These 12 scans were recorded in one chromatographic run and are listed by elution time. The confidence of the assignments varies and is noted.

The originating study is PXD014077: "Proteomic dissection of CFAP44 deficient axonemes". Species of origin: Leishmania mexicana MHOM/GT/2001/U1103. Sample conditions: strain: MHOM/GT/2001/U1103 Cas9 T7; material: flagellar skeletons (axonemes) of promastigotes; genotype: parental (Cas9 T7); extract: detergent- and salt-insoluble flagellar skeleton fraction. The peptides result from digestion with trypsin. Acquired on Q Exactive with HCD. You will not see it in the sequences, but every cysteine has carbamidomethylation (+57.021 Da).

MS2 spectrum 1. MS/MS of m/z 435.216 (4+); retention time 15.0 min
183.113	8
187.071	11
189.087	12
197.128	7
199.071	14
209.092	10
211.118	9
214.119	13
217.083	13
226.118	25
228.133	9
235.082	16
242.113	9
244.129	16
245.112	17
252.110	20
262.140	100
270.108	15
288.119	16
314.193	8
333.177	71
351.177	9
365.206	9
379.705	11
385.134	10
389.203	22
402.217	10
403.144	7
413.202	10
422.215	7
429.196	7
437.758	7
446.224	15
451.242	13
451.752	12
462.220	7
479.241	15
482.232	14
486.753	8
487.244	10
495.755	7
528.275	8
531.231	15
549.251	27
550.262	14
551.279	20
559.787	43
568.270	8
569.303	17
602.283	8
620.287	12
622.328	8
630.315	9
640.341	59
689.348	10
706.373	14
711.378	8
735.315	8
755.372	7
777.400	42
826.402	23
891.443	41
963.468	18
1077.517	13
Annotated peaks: b3 228.133; y2-18 244.129; y2-17 245.112; y2 262.140; internal TDA-18 270.108; internal TDA 288.119; y3 333.177; internal VNH 351.177; internal HAR 365.206; b8^2 402.217; internal TDAD 403.144; internal PVTD 413.202; internal AVNH 422.215; b9^2 451.752; y5 549.251; b11-17^2 551.279; b11^2 559.787; y6-18 602.283; y6 620.287; y12^2 630.315; b7-17 689.348; b7 706.373; y7 735.315
Proposed peptide: GAVNHARPVTDADTADK
Chance of being right: 0.90
Other contenders: none
Mods: none
Formula: C71H116N24O27
Theoretical neutral mass: 1736.8442 Da
Matched intensity: 43%
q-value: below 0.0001
Order taken from the database: G1-V3, N4-H5, A6-R7, D13-T14, D16-K17

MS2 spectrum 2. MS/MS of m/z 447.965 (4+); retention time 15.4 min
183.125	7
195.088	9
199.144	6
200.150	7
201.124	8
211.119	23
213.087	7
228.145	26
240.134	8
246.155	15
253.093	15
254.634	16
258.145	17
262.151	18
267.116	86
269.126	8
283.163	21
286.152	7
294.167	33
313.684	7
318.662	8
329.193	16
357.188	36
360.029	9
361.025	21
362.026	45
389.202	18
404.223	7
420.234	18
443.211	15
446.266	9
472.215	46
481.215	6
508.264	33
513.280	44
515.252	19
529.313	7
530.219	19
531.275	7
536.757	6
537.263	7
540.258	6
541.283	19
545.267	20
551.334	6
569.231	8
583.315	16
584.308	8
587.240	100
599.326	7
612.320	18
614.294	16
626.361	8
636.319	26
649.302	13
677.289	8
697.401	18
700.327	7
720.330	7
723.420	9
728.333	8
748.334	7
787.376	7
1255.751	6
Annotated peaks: a2 200.150; b2-17 211.119; b2 228.145; y2-17 258.145; a3 329.193; b3 357.188; b4 472.215; y9-17^2 536.757; y9-17^2 13C 537.263; y9^2 545.267; b5-18 569.231; b5 587.240; b6 700.327
Proposed peptide: RAEDDLAREQENSQK
Chance of being right: 0.90
Other contenders: none
Mods: none
Formula: C70H117N25O30
Theoretical neutral mass: 1787.8398 Da
Matched intensity: 29%
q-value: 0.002
Order taken from the database: R1-A2, A7-K15

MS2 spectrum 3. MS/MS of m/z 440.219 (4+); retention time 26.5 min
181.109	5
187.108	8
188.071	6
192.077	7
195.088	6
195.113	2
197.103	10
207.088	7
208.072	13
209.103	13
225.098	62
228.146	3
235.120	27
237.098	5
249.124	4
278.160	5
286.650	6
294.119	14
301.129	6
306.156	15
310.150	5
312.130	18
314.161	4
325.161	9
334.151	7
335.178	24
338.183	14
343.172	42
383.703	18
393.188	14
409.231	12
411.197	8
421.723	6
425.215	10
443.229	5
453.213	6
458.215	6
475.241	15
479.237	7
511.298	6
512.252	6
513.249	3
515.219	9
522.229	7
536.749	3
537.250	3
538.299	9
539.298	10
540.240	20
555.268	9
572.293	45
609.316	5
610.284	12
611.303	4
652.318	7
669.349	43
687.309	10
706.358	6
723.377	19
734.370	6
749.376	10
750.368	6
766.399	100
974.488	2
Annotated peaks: internal AH-28 181.109; internal SV 187.108; internal PP 195.113; a2 197.103; b2-18 207.088; internal AH 209.103; b2 225.098; internal HP 235.120; y4^2 286.650; b3-18 294.119; internal HY 301.129; internal PAH 306.156; b3 312.130; y5^2 335.178; y2 338.183; y6^2 383.703; b4-18 393.188; b4 411.197; y3-17 458.215; y3 475.241; y8-17^2 479.237; b5-18 522.229; b5 540.240; y4-17 555.268; y4 572.293; y5-17 652.318; y5 669.349; b6 687.309; y6-17 749.376; y6 766.399; y8 974.488
Proposed peptide: SHSVEFPAHPPPHYR
Chance of being right: 0.99
Other contenders: none
Mods: none
Formula: C81H112N24O21
Theoretical neutral mass: 1756.8434 Da
Matched intensity: 68%
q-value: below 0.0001
Order taken from the database: S1-H2, A8-H9, Y14-R15

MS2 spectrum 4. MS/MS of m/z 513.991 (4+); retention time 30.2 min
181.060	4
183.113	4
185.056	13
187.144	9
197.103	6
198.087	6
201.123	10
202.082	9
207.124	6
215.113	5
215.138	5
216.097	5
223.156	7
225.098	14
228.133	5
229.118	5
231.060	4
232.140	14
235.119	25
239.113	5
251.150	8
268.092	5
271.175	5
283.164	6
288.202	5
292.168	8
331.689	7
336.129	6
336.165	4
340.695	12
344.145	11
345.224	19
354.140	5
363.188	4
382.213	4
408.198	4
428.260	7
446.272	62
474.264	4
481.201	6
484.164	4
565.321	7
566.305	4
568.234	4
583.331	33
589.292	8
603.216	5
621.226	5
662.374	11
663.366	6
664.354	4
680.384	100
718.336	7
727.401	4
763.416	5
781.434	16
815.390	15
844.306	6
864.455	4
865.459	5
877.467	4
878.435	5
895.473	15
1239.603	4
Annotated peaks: b2-17 185.056; internal TI-28 187.144; internal SH-28 197.103; internal NT-18 198.087; internal LD-28 201.123; b2 202.082; internal PH-28 207.124; y2-17 215.113; internal TI 215.138; internal NT 216.097; internal HL-28 223.156; internal SH 225.098; internal LN 228.133; internal LD 229.118; internal DD 231.060; y2 232.140; internal PH 235.119; internal HT 239.113; internal HL 251.150; y5-18^2 283.164; y5^2 292.168; y6-18^2 331.689; internal ESH-18 336.129; internal TPH 336.165; y6^2 340.695; internal LDD 344.145; y3 345.224; internal ESH 354.140; y7-18^2 382.213; y4-18 428.260; y4 446.272; internal HLDD 481.201; y5-18 565.321; y5-17 566.305; y5 583.331; y6-18 662.374; y6 680.384; y7-18 763.416; y7 781.434; y8-18 877.467; y8 895.473
Proposed peptide: SNM[Oxidation]ESHLDDLNTPHTIGR
Chance of being right: 0.90
Other contenders: none
Mods: oxidation on M3
Formula: C83H133N27O32S
Theoretical neutral mass: 2051.9331 Da
Matched intensity: 81%
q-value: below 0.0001
Order taken from the database: S1-N2, M3-L10, G17-R18

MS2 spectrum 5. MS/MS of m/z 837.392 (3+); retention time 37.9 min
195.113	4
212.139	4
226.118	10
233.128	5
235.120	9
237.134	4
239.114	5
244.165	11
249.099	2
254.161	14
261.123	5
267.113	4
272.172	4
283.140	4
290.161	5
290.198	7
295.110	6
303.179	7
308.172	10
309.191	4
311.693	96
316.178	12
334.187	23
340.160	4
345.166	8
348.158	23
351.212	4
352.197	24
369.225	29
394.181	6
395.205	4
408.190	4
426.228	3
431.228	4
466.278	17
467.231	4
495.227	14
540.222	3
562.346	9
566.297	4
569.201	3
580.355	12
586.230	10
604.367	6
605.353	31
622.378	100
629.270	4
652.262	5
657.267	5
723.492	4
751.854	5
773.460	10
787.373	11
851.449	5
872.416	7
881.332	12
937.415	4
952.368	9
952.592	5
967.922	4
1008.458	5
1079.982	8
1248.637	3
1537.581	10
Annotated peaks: internal PP 195.113; internal PQ 226.118; internal PY-28 233.128; internal HP 235.120; internal TH 239.114; y2-18 254.161; internal PY 261.123; y2 272.172; internal PQG 283.140; y5-17^2 303.179; y5^2 311.693; b3-18 334.187; internal PQGG 340.160; y3-18 351.212; b3 352.197; y3 369.225; internal PYF 408.190; y7^2 426.228; internal PQGGMD 586.230; y5-17 605.353; y5 622.378; internal PYFED 652.262; y12^2 751.854; y13^2 787.373; y7 851.449; b9 937.415; b10 1008.458; y19^2 1079.982
Proposed peptide: ITHPQGGMDAPYFEDNDPRPPR
Chance of being right: 0.90
Other contenders: none
Mods: none
Formula: C109H160N32O35S
Theoretical neutral mass: 2509.1445 Da
Matched intensity: 63%
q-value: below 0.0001
Order taken from the database: I1-H3, P4-D9, P11-D15, N16-D17, P18-R19, P21-R22

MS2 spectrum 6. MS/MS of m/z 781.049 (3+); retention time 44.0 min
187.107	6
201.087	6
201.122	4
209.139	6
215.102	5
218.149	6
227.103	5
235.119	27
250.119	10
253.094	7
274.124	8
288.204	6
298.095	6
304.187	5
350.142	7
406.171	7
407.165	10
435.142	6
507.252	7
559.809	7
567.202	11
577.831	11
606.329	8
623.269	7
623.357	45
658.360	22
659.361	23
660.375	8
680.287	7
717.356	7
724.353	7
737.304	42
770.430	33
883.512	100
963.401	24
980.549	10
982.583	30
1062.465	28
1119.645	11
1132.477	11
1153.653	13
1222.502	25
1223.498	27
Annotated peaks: internal PE 227.103; internal PH 235.119; internal HD 253.094; y2 288.204; internal CH 298.095; internal GPHD 407.165; y5-17 606.329; y5 623.357; b12^2 680.287; b7 737.304; y6 770.430; y7 883.512; b9 963.401; y8 982.583; b10 1062.465; y9 1119.645; b11 1222.502; b11 13C 1223.498
Proposed peptide: AVCGPHDPEVCHVLFPHTLR
Chance of being right: 0.90
Other contenders: none
Mods: only the fixed ones
Formula: C103H157N31O28S2
Theoretical neutral mass: 2340.1256 Da
Matched intensity: 67%
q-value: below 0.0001
Order taken from the database: A1-D7, P8-E9, P16-T18, L19-R20

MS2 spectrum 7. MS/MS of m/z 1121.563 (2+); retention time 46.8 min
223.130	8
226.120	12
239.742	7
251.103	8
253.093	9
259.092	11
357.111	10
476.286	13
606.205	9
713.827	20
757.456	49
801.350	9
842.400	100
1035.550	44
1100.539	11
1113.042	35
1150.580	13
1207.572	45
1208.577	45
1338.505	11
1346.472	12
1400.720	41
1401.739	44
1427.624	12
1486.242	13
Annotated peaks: internal HD 253.093; y4 476.286; b7 842.400; y9 1035.550; p-17^2 1113.042; y10 1150.580; b10 1207.572; b10 13C 1208.577; y12 1400.720
Proposed peptide: IEREQADIHDMSLVETSLR
Chance of being right: 0.60
Other contenders: none

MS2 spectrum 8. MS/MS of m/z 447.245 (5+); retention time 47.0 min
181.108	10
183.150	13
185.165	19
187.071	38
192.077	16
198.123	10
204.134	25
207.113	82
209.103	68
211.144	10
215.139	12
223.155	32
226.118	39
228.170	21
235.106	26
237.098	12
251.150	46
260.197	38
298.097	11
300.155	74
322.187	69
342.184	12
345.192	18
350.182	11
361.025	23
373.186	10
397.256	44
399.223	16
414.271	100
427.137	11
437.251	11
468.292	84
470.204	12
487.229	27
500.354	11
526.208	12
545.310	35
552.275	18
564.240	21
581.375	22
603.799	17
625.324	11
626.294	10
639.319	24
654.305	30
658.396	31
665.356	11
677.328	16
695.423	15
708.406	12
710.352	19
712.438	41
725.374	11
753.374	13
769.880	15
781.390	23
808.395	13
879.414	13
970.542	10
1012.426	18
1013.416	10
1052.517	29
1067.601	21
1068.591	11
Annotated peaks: y2 260.197; b3 300.155; y3 397.256; y4 468.292; y5 581.375; y6 695.423; y9 970.542; y10 1067.601
Proposed peptide: IGEIVKVECHPGAFNIAHLK
Chance of being right: 0.90
Other contenders: none
Mods: only the fixed ones
Formula: C101H162N28O27S
Theoretical neutral mass: 2231.1885 Da
Matched intensity: 19%
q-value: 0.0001
Order taken from the database: I1-E3, I4-H10, G12-F14, L19-K20

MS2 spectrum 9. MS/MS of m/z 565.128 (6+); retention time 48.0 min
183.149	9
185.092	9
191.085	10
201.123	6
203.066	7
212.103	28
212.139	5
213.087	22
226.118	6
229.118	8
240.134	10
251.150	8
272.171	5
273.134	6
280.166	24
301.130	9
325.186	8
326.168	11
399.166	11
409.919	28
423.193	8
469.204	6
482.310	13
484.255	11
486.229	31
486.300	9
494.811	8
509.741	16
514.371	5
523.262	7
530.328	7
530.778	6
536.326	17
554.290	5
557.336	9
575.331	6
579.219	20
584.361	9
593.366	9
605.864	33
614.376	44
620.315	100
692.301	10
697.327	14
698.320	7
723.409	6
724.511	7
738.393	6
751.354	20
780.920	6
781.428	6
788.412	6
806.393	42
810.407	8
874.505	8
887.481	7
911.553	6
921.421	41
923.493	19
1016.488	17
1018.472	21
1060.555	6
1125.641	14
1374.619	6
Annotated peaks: b2-17 226.118; internal PAA 240.134; y2 272.171; internal PNI 325.186; y11^3 409.919; b5-17 469.204; y4 482.310; b5 486.229; y8-17^2 486.300; y8^2 494.811; y9^2 530.328; b10^2 530.778; y10-17^2 557.336; internal PNILH 575.331; internal HYYD 579.219; y11-17^2 605.864; y11^2 614.376; b7 697.327; y13^2 723.409; internal PNILHY 738.393; b13^2 751.354; y14^2 780.920; y14^2 13C 781.428; b8 810.407; b9 923.493; b10 1060.555
Proposed peptide: KNAGDPNILHYYDPNIDSMPAAPPRRPIPR
Chance of being right: 0.90
Other contenders: none
Mods: none
Formula: C150H233N45O43S
Theoretical neutral mass: 3384.7150 Da
Matched intensity: 38%
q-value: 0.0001
Order taken from the database: K1-D5, P6-N7, Y11-D13, P14-I16, S18-M19, P20-A21, P23-R26, P27-I28, P29-R30

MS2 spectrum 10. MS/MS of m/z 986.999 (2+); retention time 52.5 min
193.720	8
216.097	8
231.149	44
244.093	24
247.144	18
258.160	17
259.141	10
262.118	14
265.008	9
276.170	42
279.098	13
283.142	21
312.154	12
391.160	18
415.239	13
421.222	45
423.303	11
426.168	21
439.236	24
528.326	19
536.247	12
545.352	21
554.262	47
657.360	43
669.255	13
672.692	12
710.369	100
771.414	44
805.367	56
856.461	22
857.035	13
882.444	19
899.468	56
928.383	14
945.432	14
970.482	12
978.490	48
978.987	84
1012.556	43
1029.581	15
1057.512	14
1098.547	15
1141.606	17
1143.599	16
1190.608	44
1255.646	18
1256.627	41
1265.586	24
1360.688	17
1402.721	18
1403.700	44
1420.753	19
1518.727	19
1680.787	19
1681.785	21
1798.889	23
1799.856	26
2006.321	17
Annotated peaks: internal NE-28 216.097; internal NE 244.093; b2-18 258.160; b2-17 259.141; internal FN 262.118; b2 276.170; internal YD 279.098; internal FNE 391.160; y3-17 415.239; b3-18 421.222; internal FYD 426.168; b3 439.236; y4-17 528.326; b4-18 536.247; y4 545.352; b4 554.262; y5-17 657.360; y11^2 710.369; y6-17 771.414; y7-17 899.468; p-17^2 978.490; p-17^2 13C 978.987; y8-17 1012.556; y8 1029.581; b8 1057.512; y9-17 1141.606; y10-17 1255.646; y11-17 1402.721; y13-17 1680.787; y13-17 13C 1681.785; b14 1798.889
Proposed peptide: KFYDFNEIQNEITRR
Chance of being right: 0.98
Other contenders: none
Mods: none
Formula: C88H133N25O27
Theoretical neutral mass: 1971.9803 Da
Matched intensity: 61%
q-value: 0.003
Order taken from the database: K1-F2, F5-E7, Q9-E11, I12-R14

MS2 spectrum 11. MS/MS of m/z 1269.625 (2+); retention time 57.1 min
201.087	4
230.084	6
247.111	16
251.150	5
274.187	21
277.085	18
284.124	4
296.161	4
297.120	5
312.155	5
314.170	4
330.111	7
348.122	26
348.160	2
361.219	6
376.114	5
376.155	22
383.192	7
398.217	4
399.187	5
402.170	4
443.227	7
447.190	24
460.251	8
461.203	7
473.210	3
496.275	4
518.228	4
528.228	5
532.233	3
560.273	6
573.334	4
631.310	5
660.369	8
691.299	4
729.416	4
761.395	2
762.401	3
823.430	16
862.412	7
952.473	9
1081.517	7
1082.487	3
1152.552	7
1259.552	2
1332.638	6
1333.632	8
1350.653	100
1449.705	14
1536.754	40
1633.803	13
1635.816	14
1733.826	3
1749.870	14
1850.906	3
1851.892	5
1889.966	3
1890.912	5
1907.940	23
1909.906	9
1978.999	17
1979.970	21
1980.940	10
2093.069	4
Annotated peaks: internal EA 201.087; b2 247.111; y2 274.187; internal M[Oxidation]E 277.085; internal EAL-18 296.161; b3-64 312.155; internal EAL 314.170; internal M[Oxidation]EA-18 330.111; internal M[Oxidation]EA 348.122; a3 348.160; b3 376.155; b4-64 383.192; internal PTAE 399.187; y4-17 443.227; b4 447.190; y4 460.251; internal M[Oxidation]EAL 461.203; b5-64 496.275; internal PTAEE 528.228; b5 560.273; y5 573.334; b6 631.310; y6 660.369; y7 823.430; y8 952.473; y9 1081.517; y10 1152.552; y12-18 1332.638; y12-17 1333.632; y12 1350.653; y13 1449.705; y14 1536.754; y15 1635.816; y16 1749.870; y17 1850.906; y18-17 1890.912; y18 1907.940
Proposed peptide: VM[Oxidation]EALAGTNVSVPTAEEYSLGEVR
Chance of being right: 0.99
Other contenders: none
Mods: oxidation on M2
Formula: C108H176N28O40S
Theoretical neutral mass: 2537.2319 Da
Matched intensity: 75%
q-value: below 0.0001
Order taken from the database: V1-M2, P13-T14, G21-E22, V23-R24

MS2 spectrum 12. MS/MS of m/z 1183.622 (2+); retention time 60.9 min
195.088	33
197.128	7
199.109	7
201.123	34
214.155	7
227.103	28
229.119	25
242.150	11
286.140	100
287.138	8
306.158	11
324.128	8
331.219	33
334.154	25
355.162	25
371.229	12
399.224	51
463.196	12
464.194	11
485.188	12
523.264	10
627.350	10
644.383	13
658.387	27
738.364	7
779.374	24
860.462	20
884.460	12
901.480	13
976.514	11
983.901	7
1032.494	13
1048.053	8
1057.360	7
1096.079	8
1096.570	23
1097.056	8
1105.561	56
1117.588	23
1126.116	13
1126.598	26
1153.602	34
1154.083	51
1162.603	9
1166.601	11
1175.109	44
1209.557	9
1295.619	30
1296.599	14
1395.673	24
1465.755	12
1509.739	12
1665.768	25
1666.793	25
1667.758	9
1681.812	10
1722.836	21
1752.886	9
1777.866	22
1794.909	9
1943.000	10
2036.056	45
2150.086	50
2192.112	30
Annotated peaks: a2 201.123; b2 229.119; b3 286.140; y2 331.219; a4 371.229; b4 399.224; internal PEEE 485.188; y5-17 627.350; y5 644.383; y7-17 884.460; y7 901.480; b19^2 1096.570; y19-17^2 1117.588; y19^2 1126.116; p-17^2 1175.109; b13 1465.755; b15 1722.836; b18 2036.056; b19 2192.112
Proposed peptide: DLGLIPEEELRAEQEAIERR
Chance of being right: 0.90
Other contenders: none
Mods: none
Formula: C100H168N30O36
Theoretical neutral mass: 2365.2238 Da
Matched intensity: 40%
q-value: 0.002
Order taken from the database: I5-E13, Q14-E15, A16-E18